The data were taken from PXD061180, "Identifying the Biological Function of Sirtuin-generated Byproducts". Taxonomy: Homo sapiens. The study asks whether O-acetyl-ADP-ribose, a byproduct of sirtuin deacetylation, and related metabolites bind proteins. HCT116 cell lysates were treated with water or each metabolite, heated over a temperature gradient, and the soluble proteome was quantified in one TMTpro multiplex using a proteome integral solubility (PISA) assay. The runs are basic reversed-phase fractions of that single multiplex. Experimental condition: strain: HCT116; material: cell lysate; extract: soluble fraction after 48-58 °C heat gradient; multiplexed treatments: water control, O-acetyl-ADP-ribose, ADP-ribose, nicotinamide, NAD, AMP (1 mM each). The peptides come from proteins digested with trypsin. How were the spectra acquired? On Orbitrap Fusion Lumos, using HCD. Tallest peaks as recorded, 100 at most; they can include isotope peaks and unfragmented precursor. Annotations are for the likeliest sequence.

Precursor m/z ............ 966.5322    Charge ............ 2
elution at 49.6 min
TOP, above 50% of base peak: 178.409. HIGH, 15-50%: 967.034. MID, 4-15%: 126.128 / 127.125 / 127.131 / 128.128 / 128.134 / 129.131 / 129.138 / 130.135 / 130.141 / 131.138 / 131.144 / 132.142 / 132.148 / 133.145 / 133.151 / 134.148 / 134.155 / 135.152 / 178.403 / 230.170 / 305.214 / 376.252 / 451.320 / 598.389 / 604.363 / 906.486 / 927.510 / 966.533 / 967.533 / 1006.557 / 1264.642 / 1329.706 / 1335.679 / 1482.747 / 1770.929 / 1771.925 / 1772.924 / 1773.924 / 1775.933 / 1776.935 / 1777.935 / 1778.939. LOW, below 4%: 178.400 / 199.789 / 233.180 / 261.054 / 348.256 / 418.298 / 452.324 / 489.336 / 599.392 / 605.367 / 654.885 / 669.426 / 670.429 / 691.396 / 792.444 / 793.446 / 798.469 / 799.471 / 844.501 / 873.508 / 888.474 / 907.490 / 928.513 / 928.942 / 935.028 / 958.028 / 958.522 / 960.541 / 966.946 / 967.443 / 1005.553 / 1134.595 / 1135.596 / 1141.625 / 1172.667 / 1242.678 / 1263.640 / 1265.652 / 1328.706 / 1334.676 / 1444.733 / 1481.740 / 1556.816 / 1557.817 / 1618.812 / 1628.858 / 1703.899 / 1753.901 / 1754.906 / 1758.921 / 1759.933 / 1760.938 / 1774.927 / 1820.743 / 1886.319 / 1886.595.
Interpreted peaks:
- 451.320: y1
- 598.389: y2
- 669.426: y3
- 798.469: y4
- 927.510: y5
- 1328.706: y9
- 1556.816: y11
- 376.252: b1
- 489.336: b2
- 604.363: b3
- 691.396: b4
- 792.444: b5
- 906.486: b6
- 1005.553: b7
- 1134.595: b8
- 1263.640: b9
- 1334.676: b10
- 1481.740: b11
- 888.474: b6-H2O
- 348.256: a1
- 958.028: precursor-NH3 2+
- 966.533: precursor 2+
- 305.214: intact tag
- 126.128: reporter ion
- 127.125: reporter ion
- 127.131: reporter ion
- 128.128: reporter ion
- 128.134: reporter ion
- 129.131: reporter ion
- 129.138: reporter ion
- 130.135: reporter ion
- 130.141: reporter ion
- 131.138: reporter ion
- 131.144: reporter ion
- 132.142: reporter ion
- 132.148: reporter ion
- 133.145: reporter ion
- 133.151: reporter ion
- 134.148: reporter ion
- 134.155: reporter ion
- 135.152: reporter ion
- 452.324: y1 13C
- 599.392: y2 13C
- 605.367: b3 13C
- 670.429: y3 13C
- 793.446: b5 13C
- 799.471: y4 13C
- 907.490: b6 13C
- 928.513: y5 13C
- 958.522: precursor-NH3 2+ 13C
- 1006.557: b7 13C
Best match: [TMTpro]-ALDSTNVEEAFK[TMTpro]
Confidence in the match: very strong
Mods: a TMTpro tag on the N-terminus and a TMTpro tag on K12
Calculated mass: 1931.0497 Da
Precursor mass error: +0.1 ppm
Explained intensity: 52%
Cleavages seen: 11 of 11
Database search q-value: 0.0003
From protein: Ras-related protein Rab-11B (RAB11B, Q15907)
Position in protein: 155-166
Residues the ladder does not order: none